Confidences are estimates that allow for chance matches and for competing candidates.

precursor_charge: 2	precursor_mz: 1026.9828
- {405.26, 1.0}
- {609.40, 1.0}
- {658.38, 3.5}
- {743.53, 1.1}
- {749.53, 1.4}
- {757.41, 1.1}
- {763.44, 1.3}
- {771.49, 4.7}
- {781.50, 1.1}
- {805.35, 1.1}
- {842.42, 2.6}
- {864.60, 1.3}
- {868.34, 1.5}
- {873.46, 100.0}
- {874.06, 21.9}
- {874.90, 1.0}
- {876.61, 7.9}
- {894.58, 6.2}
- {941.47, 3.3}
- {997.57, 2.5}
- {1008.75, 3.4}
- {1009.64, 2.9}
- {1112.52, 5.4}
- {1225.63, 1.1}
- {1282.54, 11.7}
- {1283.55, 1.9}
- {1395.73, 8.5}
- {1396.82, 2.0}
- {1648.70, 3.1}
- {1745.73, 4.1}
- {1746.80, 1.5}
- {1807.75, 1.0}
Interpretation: C(cam)FPPGVIGIDEGSDEAYVK, 99%
Modifications: carbamidomethylation on C1
Intensity explained: 74%
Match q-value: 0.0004
Protein match: DNA-directed RNA polymerases I and III subunit RPAC1 (RPC40, P07703)
Residues: 250-268
Observed mass: 2051.951 Da
Residues whose order the peaks leave open: C1-F2, P4-V6, G8-I9, G12-D14, E15-Y17, V18-K19
Fragment ions: 609.40 [y5] | 868.34 [y8] | 997.57 [y9] | 1112.52 [y10] | 1282.54 [y12] | 1395.73 [y13] | 1648.70 [y16] | 1745.73 [y17] | 873.46 [y17^2] | 405.26 [b3] | 658.38 [b6] | 771.49 [b7] | 941.47 [b9] | 1807.75 [b17] | 1283.55 [y12 13C] | 1396.82 [y13 13C] | 1746.80 [y17 13C]

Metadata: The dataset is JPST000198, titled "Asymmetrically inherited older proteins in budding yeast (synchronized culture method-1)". Source organism: Saccharomyces cerevisiae. Sample details: material: mother cells; treatment: alpha-factor synchronization; time: one cell cycle after G1 release; fraction: fraction 2. The proteins underwent trypsin digestion. Spectra were acquired on LTQ Orbitrap. MS2 resolution: low (0.5 m/z tolerance).